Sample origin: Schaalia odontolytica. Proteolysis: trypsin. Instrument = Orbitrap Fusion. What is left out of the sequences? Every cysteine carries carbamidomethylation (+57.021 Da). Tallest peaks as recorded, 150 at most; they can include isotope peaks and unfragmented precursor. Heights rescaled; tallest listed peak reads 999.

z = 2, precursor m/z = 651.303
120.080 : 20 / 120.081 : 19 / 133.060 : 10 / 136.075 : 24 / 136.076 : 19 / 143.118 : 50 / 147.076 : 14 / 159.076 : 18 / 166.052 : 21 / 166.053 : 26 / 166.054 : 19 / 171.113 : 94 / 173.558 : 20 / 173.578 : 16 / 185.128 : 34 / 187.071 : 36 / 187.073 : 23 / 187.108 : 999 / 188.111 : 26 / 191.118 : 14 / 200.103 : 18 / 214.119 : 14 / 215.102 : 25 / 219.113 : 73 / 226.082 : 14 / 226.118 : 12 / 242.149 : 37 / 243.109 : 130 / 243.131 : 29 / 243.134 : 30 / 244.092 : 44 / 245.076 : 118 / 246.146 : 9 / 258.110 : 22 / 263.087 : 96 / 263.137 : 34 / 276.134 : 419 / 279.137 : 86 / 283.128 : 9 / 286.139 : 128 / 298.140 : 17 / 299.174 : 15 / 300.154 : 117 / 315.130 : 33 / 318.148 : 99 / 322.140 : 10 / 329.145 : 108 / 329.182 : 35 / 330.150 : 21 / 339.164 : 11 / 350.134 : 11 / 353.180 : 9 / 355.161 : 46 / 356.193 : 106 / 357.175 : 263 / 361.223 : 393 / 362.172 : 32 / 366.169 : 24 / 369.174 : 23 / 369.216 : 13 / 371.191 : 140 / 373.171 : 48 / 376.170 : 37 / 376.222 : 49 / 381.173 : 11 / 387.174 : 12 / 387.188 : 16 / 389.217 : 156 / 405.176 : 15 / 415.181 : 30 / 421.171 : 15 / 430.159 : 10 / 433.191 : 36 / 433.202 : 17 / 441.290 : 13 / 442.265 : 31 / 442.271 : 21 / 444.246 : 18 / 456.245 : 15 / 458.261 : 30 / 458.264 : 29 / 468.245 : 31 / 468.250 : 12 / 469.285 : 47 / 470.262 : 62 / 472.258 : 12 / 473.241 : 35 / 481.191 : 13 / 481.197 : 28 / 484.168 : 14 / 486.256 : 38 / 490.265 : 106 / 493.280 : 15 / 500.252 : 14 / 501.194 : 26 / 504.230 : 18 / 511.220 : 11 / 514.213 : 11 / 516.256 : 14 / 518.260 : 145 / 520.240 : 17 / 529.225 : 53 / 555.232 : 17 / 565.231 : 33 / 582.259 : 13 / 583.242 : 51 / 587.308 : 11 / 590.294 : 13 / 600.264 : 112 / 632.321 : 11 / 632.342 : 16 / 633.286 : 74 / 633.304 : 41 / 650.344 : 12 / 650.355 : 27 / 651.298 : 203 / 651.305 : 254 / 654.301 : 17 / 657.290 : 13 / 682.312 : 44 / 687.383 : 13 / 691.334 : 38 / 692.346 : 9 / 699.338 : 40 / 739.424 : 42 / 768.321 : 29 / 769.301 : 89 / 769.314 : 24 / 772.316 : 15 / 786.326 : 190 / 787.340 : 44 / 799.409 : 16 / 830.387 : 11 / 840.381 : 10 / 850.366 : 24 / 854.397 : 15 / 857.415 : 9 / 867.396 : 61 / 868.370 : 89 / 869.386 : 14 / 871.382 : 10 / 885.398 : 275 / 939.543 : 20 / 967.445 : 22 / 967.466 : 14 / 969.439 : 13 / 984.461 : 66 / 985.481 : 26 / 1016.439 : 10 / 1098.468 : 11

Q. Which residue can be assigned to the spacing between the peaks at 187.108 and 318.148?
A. For a gap of 131.040, the match is methionine (M), with residue mass 131.040.

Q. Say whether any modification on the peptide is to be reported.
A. No.

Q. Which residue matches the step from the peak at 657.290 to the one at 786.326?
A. The gap comes to 129.036. The residue that fits is glutamate (E), residue mass 129.043.

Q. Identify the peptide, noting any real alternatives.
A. DAVNEAGEVVMPA
P(correct): 0.98
Lower-ranked matches: n/a

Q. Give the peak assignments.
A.
- 159.076: a2
- 187.071: b2
- 187.108: y2
- 188.111: y2 M+1
- 258.110: internal EAG
- 286.139: b3
- 315.130: internal NEA
- 318.148: y3
- 357.175: internal AGEV
- 511.220: b5-H2O
- 529.225: b5
- 583.242: b6-NH3
- 600.264: b6
- 651.305: parent++
- 657.290: b7
- 768.321: b8-H2O
- 769.301: b8-NH3
- 786.326: b8
- 868.370: b9-NH3
- 885.398: b9
- 967.445: b10-NH3
- 984.461: b10
- 1098.468: b11-NH3

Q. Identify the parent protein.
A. DNA-directed RNA polymerase subunit beta' (rpoC, A0A0V8RY84), residues 930 to 942.